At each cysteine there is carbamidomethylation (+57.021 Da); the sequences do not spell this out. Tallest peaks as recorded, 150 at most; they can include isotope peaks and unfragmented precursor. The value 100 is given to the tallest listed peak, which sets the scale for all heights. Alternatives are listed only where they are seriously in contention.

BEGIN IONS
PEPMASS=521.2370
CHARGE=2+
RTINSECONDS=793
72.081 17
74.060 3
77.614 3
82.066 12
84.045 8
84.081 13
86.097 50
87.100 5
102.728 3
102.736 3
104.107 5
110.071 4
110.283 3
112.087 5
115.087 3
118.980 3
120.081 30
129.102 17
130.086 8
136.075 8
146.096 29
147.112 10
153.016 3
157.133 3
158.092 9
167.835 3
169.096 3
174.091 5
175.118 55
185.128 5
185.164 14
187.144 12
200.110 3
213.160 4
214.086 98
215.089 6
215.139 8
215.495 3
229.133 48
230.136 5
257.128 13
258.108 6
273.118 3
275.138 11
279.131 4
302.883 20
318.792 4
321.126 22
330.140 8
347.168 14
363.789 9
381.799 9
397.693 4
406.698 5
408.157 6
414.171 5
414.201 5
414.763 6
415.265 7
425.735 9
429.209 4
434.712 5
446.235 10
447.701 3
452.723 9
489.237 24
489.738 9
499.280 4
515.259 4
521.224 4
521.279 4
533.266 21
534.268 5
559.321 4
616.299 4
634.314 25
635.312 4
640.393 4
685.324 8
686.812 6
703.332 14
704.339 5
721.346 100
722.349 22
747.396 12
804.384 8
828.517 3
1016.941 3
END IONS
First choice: [Delta:H(2)C(2)]-FM[Oxidation]STSVGDR - probable, 90%
Modifications: an acetaldehyde adduct on the N-terminus and oxidation on M2; Calculated monoisotopic mass: 1040.4597 Da; Precursor error: -0.2 ppm; Bonds covered: 7 of 8; Stretches of unproven order: G7-D8
Ions assigned: 175.12 y1; 347.17 y3; 446.24 y4; 533.27 y5; 634.31 y6; 721.35 y7; 174.09 b1; 321.13 b2; 408.16 b3; 158.09 y1-NH3; 273.12 y2-NH3; 330.14 y3-NH3; 429.21 y4-NH3; 515.26 y5-H2O; 616.30 y6-H2O; 703.33 y7-H2O; 804.38 y8-CH4SO; 257.13 b2-CH4SO; 146.10 a1; 489.24 prec-CH4SO^2+; 72.08 imm(V); 74.06 imm(T); 112.09 imm(R-NH3); 120.08 imm(F); 489.74 prec-CH4SO^2+ iso1; 534.27 y5 iso1; 635.31 y6 iso1; 704.34 y7-H2O iso1; 722.35 y7 iso1

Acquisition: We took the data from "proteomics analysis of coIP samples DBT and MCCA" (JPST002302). Source organism: Mus musculus. Sample details: genotype: wild type; treatment: IgG control pull-down. The proteins had been digested by trypsin. For these measurements the instrument was Q Exactive and fragmentation was done by HCD.